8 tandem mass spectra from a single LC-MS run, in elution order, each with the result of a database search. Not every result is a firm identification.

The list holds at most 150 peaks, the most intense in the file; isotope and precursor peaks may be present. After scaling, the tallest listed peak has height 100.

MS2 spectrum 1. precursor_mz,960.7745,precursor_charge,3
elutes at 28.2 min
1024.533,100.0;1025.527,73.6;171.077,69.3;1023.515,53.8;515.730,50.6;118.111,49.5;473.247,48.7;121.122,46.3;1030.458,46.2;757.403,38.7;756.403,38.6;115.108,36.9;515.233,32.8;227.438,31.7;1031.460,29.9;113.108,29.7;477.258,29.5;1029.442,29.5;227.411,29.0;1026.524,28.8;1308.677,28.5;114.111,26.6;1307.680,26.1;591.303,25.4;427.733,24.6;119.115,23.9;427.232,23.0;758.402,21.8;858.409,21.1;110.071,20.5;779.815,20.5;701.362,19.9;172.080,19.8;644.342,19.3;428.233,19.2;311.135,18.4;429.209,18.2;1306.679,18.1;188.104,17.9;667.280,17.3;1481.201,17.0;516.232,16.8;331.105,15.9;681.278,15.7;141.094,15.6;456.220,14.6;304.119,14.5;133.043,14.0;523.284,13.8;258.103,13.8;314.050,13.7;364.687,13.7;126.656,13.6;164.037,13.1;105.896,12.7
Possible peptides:
  (itraq8)-GDNHEGDP(ox)GC(cam)AGSP(ox)GLP(ox)GPP(ox)GLP(ox)GQR (prob. 35%)
Precursor neutral mass: 2879.302 Da
Annotated peaks: H immonium 110.071, reporter ion 113.108, reporter ion 114.111, reporter ion 115.108, reporter ion 118.111, reporter ion 119.115, reporter ion 121.122, C(cam) immonium 133.043, b(4)++ 364.687, y(8)++ 427.232, y(8)++ iso1 427.733, y(8)++ iso2 428.233, b(5)++ 429.209, y(4)-NH3 456.220, y(4) 473.247, b(2) 477.258, b(7)++ 515.233, b(3) 591.303, y(7) 756.403, y(10) 1023.515, b(7) 1029.442, y(13) 1306.679, y(13) iso1 1307.680, y(13) iso2 1308.677

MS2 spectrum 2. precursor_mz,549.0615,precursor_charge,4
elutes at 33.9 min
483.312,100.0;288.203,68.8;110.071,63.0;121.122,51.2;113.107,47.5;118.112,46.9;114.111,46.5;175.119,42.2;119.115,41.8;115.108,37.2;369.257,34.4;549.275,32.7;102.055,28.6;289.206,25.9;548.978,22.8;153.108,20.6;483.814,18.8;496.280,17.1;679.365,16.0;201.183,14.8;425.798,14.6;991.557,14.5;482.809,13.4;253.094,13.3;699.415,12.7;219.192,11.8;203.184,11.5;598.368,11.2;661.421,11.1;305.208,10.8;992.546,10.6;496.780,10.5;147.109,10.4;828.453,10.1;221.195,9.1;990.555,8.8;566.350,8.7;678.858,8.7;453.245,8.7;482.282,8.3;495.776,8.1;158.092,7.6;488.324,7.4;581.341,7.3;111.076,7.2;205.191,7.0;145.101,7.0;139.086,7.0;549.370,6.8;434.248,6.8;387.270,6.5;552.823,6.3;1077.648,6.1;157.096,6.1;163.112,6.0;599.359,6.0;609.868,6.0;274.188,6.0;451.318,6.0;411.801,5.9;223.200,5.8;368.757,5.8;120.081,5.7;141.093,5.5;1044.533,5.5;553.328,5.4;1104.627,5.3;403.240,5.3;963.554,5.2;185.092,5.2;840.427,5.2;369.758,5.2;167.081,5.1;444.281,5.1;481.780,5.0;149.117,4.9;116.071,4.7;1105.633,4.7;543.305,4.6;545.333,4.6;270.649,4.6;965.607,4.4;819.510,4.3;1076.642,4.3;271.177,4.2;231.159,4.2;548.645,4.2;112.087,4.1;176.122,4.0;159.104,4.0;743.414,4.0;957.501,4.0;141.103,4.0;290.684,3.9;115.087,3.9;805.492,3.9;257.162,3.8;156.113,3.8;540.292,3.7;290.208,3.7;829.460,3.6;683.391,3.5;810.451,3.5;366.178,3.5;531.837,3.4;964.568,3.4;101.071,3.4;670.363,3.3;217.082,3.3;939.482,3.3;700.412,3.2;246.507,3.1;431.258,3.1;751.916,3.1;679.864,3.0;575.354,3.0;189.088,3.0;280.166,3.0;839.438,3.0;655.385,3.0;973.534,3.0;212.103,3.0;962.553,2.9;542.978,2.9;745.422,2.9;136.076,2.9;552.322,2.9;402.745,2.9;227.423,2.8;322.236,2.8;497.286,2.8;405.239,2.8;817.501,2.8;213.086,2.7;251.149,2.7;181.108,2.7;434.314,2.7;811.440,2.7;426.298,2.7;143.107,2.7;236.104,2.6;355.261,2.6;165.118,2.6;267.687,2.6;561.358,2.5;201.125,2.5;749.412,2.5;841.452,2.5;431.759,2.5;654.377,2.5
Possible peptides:
  (itraq8)-K(itraq8)LDPSSEETQT(-h2o)LVR (prob. 65%)
  (itraq8)-K(itraq8)LDPSSEET(-h2o)QTLVR (prob. 15%)
The fragments leave the site open.
Precursor neutral mass: 2192.217 Da
Annotated peaks for the leading candidate: Q immonium 101.071, E immonium 102.055, R-NH3 immonium 112.087, reporter ion 113.107, reporter ion 114.111, reporter ion 115.108, reporter ion 118.112, reporter ion 119.115, reporter ion 121.122, y(1)-NH3 158.092, y(1) 175.119, y(1) iso1 176.122, y(2)-NH3 257.162, y(2) 274.188, y(5)-H2O++ 290.684, cleaved tag 305.208, b(1)++ 369.257, b(1)++ iso1 369.758, y(3) 387.270, b(2)++ 425.798, b(2)++ iso1 426.298, b(3)++ 483.312, b(3)++ iso1 483.814, b(4)++ 531.837, b(5)-H2O++ 566.350, b(5)++ 575.354, y(5)-NH3 581.341, y(5) 598.368, b(6)-H2O++ 609.868, b(7)++ 683.391, y(6) 699.415, y(6) iso1 700.412, y(7)-H2O 810.451, y(7)-NH3 811.440, y(7) 828.453, y(7) iso1 829.460, y(8)-H2O 939.482, y(8) 957.501, b(3) 965.607, y(9) 1044.533

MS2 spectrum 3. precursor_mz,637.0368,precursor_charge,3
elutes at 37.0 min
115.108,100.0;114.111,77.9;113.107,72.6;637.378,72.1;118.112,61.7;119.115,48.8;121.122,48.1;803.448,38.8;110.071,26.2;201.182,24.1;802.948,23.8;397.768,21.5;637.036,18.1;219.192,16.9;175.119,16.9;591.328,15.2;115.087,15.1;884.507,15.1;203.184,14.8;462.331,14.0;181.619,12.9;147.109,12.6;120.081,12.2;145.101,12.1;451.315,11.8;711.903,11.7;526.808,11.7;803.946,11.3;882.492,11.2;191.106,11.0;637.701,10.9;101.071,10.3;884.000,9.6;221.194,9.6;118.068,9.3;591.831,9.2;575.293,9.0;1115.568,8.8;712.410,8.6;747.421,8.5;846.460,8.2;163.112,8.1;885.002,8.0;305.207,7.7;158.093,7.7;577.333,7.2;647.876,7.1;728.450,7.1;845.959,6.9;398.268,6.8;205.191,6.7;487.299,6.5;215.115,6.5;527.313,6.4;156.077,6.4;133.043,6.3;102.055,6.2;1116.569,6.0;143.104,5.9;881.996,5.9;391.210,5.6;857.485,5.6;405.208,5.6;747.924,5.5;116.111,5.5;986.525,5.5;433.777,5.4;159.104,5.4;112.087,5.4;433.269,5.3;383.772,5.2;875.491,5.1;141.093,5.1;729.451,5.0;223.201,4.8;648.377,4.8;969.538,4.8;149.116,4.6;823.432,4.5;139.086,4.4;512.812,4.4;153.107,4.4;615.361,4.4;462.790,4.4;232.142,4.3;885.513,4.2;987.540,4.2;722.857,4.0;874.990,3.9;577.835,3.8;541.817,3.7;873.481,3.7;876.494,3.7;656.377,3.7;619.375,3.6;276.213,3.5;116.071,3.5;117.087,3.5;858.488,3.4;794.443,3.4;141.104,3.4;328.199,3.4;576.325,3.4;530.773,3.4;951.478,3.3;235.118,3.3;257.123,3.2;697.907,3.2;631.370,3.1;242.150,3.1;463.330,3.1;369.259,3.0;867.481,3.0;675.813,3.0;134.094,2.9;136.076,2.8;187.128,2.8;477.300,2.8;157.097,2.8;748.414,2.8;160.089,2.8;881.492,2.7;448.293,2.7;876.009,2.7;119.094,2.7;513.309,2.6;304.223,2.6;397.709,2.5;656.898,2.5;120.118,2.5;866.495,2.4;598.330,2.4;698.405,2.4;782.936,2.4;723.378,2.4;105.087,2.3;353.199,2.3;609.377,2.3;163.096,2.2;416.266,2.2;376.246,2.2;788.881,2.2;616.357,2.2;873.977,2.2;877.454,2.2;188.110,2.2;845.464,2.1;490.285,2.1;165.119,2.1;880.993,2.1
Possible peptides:
  (itraq8)-K(itraq8)E(cam)EELQAALGR (prob. 60%)
  (itraq8)-K(itraq8)EE(cam)ELQAALGR (prob. 15%)
The fragments leave the site open.
Precursor neutral mass: 1908.089 Da
Annotated peaks for the leading candidate: Q immonium 101.071, E immonium 102.055, R-NH3 immonium 112.087, reporter ion 113.107, reporter ion 114.111, reporter ion 115.108, reporter ion 116.111, reporter ion 118.112, reporter ion 119.115, reporter ion 120.118, reporter ion 121.122, y(1)-NH3 158.093, y(1) 175.119, y(2)-NH3 215.115, y(2) 232.142, y(3)-NH3 328.199, b(1)++ 369.259, y(4) 416.266, y(5) 487.299, b(3)++ 526.808, b(3)++ iso1 527.313, b(4)++ 591.328, b(4)++ iso1 591.831, y(6)-NH3 598.330, y(6) 615.361, prec-NH3+++ 631.370, prec+++ 637.036, b(5)++ 647.876, b(5)++ iso1 648.377, b(6)++ 711.903, b(6)++ iso1 712.410, y(7) 728.450, y(7) iso1 729.451, b(7)++ 747.421, b(7)++ iso1 747.924, b(8)++ 782.936, y(8) 857.485, y(8) iso1 858.488, y(9) 986.525

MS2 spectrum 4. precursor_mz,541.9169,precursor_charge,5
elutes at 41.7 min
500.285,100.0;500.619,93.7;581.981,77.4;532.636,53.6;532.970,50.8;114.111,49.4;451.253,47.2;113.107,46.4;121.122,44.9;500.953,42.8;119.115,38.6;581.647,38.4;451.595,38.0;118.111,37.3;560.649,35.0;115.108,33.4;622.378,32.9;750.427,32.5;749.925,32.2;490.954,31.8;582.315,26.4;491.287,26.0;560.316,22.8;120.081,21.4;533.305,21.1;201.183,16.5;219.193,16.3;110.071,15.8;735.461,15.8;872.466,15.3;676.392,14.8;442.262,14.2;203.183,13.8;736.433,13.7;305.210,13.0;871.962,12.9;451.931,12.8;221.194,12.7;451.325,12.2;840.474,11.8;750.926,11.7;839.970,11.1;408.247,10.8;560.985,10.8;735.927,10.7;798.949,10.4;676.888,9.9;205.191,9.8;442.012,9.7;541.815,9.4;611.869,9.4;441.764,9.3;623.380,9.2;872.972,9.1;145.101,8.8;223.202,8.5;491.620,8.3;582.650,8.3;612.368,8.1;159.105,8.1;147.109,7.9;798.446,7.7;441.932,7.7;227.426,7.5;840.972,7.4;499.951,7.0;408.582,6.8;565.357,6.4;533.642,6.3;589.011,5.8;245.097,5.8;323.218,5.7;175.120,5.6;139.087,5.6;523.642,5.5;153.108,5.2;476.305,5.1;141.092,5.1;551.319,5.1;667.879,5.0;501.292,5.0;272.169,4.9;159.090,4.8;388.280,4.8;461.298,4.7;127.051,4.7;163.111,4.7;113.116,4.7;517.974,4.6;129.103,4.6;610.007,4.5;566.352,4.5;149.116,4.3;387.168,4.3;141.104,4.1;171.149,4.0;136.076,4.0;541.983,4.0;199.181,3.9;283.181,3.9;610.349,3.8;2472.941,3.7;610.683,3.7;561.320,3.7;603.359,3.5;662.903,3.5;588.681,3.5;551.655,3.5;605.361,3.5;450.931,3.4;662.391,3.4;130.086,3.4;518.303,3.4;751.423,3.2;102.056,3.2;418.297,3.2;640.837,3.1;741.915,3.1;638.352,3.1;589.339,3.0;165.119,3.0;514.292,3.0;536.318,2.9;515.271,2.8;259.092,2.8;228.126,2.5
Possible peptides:
  (itraq8)-VK(itraq8)DRDEFPM(ox)ILIGNK(itraq8) selected as M+2 (prob. 95%)
Backbone bonds with an ion: 9 of 14; Precursor neutral mass: 2704.548 Da (M+2 peak)
Annotated peaks: E immonium 102.056, reporter ion 113.107, reporter ion 113.116, reporter ion 114.111, reporter ion 115.108, reporter ion 118.111, reporter ion 119.115, reporter ion 121.122, y(2)++ 283.181, cleaved tag 305.210, b(5)+++ 408.247, b(5)+++ iso1 408.582, b(6)+++ 451.253, b(3)++ 476.305, b(7)+++ 500.285, b(7)+++ iso1 500.619, b(7)+++ iso2 500.953, b(7)+++ iso3 501.292, b(8)+++ 532.636, b(8)+++ iso1 532.970, b(8)+++ iso2 533.305, b(8)+++ iso3 533.642, y(2) 565.357, b(9)+++ 581.647, b(9)+++ iso1 581.981, b(9)+++ iso2 582.315, b(9)+++ iso3 582.650, y(8)++ 603.359, y(3)-NH3 605.361, b(5)++ 611.869, b(5)++ iso1 612.368, y(3) 622.378, y(3) iso1 623.380, b(6)-NH3++ 667.879, b(6)++ 676.392, b(6)++ iso1 676.888, y(4) 735.461, b(7)++ 749.925, b(7)++ iso1 750.427, b(7)++ iso2 750.926, b(7)++ iso3 751.423, b(8)++ 798.446, b(8)++ iso1 798.949, b(9)++ 871.962, b(9)++ iso1 872.466, b(9)++ iso2 872.972

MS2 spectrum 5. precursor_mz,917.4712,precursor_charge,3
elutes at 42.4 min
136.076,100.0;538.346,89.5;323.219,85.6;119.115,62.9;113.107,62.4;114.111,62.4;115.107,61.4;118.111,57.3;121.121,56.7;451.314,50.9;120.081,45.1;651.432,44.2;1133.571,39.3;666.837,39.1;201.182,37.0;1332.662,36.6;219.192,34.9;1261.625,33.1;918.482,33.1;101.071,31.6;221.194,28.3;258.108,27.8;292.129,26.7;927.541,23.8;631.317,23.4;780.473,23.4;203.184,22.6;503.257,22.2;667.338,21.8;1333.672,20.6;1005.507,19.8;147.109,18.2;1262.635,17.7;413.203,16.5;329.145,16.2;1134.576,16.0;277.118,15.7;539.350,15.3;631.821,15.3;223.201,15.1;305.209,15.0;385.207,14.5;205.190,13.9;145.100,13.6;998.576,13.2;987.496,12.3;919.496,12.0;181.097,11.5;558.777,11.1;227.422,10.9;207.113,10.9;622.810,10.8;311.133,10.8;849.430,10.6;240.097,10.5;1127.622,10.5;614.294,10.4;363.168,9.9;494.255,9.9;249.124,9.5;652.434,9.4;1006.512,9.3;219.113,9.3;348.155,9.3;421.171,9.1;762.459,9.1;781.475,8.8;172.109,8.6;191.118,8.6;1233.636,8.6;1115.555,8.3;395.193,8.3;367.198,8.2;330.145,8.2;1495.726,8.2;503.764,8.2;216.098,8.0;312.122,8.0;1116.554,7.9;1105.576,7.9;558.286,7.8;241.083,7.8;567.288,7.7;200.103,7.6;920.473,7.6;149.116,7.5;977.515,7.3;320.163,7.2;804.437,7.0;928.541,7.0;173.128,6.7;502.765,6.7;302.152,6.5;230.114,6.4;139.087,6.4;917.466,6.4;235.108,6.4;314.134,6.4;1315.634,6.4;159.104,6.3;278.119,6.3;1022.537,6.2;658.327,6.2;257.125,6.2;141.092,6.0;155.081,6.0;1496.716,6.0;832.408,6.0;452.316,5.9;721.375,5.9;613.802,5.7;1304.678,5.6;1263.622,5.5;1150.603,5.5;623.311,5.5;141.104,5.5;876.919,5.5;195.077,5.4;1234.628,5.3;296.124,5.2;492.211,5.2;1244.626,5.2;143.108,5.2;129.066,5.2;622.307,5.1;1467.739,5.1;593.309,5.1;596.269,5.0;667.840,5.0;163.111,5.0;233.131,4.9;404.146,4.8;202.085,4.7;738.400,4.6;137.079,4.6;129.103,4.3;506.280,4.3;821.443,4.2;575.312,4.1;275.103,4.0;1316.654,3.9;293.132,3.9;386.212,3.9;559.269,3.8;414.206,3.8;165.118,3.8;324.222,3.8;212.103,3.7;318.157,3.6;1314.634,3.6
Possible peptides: none found
Precursor neutral mass: 2749.392 Da

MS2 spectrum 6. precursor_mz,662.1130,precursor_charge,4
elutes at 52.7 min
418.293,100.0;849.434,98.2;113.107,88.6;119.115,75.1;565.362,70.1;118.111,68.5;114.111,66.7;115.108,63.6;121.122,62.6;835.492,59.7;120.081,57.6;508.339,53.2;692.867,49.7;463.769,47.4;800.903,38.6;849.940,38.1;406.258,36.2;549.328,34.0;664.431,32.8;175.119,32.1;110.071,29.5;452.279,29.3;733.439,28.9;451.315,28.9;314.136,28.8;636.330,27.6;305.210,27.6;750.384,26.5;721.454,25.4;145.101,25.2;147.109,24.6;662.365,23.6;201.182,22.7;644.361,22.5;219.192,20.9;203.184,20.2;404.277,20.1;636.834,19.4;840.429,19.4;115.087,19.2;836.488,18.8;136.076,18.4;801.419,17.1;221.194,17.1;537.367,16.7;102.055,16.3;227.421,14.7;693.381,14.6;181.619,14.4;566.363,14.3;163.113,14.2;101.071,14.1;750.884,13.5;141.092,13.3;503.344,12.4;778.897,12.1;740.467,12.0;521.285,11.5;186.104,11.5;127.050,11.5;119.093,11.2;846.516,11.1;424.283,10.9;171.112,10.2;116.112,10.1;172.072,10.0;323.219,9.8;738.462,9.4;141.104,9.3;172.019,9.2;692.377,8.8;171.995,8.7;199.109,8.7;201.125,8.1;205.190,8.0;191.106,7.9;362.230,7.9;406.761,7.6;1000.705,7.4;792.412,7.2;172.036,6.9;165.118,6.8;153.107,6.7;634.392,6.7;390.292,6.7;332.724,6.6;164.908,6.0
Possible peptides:
  (itraq8)-LFVGNLPTDITEDD(cam)FK(itraq8)R (prob. 50%)
  (itraq8)-LFVGNLPTDITED(cam)DFK(itraq8)R (prob. 5%)
The fragments leave the site open.
Precursor neutral mass: 2644.423 Da
Annotated peaks for the leading candidate: E immonium 102.055, reporter ion 113.107, reporter ion 114.111, reporter ion 115.108, reporter ion 116.112, reporter ion 118.111, reporter ion 119.115, reporter ion 121.122, GN internal 172.072, y(1) 175.119, cleaved tag 305.210, PTD internal 314.136, b(1) 418.293, y(4)++ 463.769, y(5)++ 521.285, a(2) 537.367, b(2) 565.362, b(2) iso1 566.363, y(7)++ 636.330, y(7)++ iso1 636.834, b(3) 664.431, y(8)++ 692.867, b(4) 721.454, y(9)++ 750.384, y(9)++ iso1 750.884, y(10)++ 800.903, b(5) 835.492, y(11)-H2O++ 840.429, y(11)++ 849.434, y(11)++ iso1 849.940

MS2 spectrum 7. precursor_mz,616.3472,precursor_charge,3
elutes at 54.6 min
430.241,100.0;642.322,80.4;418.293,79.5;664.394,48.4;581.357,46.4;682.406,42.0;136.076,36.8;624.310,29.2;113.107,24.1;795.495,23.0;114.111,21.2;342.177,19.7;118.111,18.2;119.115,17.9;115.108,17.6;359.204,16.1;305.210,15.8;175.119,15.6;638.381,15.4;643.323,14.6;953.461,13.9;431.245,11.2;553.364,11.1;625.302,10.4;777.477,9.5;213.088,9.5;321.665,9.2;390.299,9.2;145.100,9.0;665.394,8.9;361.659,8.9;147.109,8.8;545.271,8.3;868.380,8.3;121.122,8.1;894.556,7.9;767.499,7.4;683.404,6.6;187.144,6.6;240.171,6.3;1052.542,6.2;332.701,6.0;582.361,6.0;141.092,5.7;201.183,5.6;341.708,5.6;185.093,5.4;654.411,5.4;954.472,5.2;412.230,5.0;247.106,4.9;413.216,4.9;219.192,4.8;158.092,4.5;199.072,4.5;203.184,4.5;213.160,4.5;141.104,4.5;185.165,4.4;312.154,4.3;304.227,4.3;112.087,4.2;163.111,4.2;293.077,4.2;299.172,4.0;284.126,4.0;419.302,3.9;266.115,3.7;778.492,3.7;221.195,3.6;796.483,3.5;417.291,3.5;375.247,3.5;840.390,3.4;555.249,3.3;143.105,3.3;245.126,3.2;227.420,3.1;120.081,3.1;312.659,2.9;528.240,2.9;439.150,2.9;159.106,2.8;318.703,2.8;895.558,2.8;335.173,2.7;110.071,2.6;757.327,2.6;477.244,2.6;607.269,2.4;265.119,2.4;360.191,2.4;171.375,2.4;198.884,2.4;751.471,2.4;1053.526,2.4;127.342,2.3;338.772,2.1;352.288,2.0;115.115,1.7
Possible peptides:
  (itraq8)-LYTLVLT(-h2o)DPDAPSR (prob. 55%)
  (itraq8)-LYTLVLTD(-h2o)PDAPSR (prob. 30%)
The fragments leave the site open.
Precursor neutral mass: 1846.020 Da
Annotated peaks for the leading candidate: R-NH3 immonium 112.087, reporter ion 113.107, reporter ion 114.111, reporter ion 115.108, reporter ion 115.115, reporter ion 118.111, reporter ion 119.115, reporter ion 121.122, Y immonium 136.076, y(1)-NH3 158.092, y(1) 175.119, PS internal 185.093, LV-CO internal 185.165, T(-h2o)D internal 199.072, DP internal 213.088, LV internal 213.160, y(2)-NH3 245.126, YT-H2O internal 247.106, YT internal 265.119, PDA internal 284.126, LT(-h2o)D internal 312.154, y(6)++ 321.665, y(3)-NH3 342.177, y(3) 359.204, a(1) 390.299, y(4)-H2O 412.230, y(4)-NH3 413.216, b(1) 418.293, y(4) 430.241, y(4) iso1 431.245, y(9)++ 477.244, y(5)-NH3 528.240, y(5) 545.271, a(2) 553.364, b(2) 581.357, b(2) iso1 582.361, y(6)-H2O 624.310, y(6)-NH3 625.302, y(6) 642.322, y(6) iso1 643.323, a(3) 654.411, b(3)-H2O 664.394, b(3)-H2O iso1 665.394, b(3) 682.406, b(3) iso1 683.404, a(4) 767.499, b(4)-H2O 777.477, b(4) 795.495, y(8) 840.390, b(5) 894.556, b(5) iso1 895.558, y(9) 953.461, y(9) iso1 954.472, y(10) 1052.542

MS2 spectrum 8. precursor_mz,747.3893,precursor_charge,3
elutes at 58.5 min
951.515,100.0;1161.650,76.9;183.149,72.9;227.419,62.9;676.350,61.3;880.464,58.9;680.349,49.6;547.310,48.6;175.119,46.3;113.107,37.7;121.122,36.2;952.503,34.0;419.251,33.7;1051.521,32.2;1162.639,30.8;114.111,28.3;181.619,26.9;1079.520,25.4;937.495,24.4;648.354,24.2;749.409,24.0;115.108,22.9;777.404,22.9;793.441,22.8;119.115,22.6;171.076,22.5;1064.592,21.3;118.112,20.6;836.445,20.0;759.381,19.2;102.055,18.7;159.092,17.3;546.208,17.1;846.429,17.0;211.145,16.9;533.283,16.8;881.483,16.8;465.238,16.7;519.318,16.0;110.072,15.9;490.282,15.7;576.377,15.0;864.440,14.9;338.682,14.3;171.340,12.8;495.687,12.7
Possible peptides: none found
Precursor neutral mass: 2239.146 Da

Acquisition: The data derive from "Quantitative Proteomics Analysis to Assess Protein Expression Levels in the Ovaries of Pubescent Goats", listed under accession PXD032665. Species sampled: Capra hircus. Conditions of this sample: strain: Anhui white goat; material: ovary; itraq mix: prepubertal and pubertal ovaries. The protease used was trypsin. MS/MS acquired on Q Exactive HF.